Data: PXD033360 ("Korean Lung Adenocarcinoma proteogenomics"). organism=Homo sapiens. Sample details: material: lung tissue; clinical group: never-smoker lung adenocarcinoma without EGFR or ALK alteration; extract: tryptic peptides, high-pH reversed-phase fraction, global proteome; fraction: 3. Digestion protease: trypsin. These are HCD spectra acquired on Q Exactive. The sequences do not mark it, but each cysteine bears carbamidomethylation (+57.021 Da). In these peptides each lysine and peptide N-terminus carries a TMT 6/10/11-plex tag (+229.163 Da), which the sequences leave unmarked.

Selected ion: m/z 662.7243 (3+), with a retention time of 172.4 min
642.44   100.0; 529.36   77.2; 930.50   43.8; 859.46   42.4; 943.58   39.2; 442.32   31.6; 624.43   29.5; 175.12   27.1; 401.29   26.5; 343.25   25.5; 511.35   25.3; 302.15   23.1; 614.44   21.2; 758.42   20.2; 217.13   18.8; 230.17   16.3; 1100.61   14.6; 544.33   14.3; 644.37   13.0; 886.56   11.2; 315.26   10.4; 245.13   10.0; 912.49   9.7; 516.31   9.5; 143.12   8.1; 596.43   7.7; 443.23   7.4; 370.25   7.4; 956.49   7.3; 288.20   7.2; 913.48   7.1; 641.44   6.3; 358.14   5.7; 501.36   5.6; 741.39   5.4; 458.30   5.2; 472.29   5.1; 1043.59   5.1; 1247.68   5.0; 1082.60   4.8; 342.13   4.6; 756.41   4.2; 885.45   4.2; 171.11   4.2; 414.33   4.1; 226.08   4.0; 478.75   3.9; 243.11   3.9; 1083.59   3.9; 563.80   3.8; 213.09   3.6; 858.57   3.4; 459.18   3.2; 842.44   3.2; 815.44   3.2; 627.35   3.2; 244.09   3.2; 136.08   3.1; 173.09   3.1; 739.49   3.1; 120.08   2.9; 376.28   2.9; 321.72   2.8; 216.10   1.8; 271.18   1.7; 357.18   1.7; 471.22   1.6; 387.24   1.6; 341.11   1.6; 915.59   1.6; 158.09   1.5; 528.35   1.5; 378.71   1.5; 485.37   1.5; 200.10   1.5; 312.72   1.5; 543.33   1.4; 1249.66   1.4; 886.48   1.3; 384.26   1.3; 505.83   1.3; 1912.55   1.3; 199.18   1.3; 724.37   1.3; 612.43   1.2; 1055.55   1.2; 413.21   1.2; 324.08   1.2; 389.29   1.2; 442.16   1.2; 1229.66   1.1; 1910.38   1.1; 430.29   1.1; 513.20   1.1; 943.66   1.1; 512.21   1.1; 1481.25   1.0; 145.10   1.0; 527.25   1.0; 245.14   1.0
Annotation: 642.44 b4; 529.36 b3; 930.50 y8; 859.46 y7; 943.58 b7; 442.32 b2; 624.43 b4-H2O; 175.12 y1; 401.29 y3; 343.25 b1; 511.35 b3-H2O; 302.15 PFG internal; 614.44 a4; 758.42 y6; 217.13 PF-CO internal; 230.17 intact tag; 1100.61 y10; 644.37 y5; 886.56 b6; 315.26 a1; 245.13 PF internal; 912.49 y8-H2O; 516.31 y4; 143.12 GI-CO internal; 288.20 y2; 913.48 y8-NH3; 358.14 NQD internal; 501.36 a3; 741.39 y6-NH3; 1043.59 y9; 1247.68 y11; 1082.60 y10-H2O; 171.11 GI internal; 414.33 a2; 243.11 NQ internal; 1083.59 y10-NH3; 858.57 a6; 459.18 TNQD internal; 842.44 y7-NH3; 627.35 y5-NH3; 244.09 QD internal; 173.09 AT internal; 739.49 b5; 120.08 imm(F); 216.10 TN internal; 271.18 y2-NH3; 357.18 QDL internal; 471.22 NQDL internal; 915.59 a7; 158.09 y1-NH3; 384.26 y3-NH3; 1229.66 y11-H2O; 145.10 AT-CO internal
What it could be: {"LVSLPFGIATNQDLIR": "99%"}
Modified residues: only the fixed ones
Calculated mass: 1985.1513 Da
Error: -0.1 ppm
Intensity explained: 85%
Bonds covered: 15 of 15
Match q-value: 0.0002
Stretches of unproven order: none